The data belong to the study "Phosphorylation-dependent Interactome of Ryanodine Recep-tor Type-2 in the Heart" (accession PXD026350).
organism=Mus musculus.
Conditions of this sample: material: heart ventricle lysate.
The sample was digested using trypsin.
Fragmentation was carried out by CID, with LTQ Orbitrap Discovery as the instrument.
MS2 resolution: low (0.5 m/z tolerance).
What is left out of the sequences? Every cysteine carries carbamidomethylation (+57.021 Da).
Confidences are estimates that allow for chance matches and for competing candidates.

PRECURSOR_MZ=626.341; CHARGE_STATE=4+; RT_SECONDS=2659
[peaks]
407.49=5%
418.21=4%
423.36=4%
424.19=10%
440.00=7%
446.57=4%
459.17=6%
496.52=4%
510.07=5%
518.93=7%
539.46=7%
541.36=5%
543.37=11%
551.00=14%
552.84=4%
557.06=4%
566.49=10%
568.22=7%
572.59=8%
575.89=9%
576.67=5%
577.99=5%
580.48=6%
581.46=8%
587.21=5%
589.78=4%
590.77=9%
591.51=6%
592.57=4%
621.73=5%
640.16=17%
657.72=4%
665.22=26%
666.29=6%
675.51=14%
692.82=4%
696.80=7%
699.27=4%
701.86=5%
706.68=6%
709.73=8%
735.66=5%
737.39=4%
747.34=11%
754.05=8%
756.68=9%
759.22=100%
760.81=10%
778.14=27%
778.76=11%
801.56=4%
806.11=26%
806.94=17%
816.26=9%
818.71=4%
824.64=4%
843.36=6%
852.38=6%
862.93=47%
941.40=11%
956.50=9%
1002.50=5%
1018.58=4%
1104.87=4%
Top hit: no peptide assigned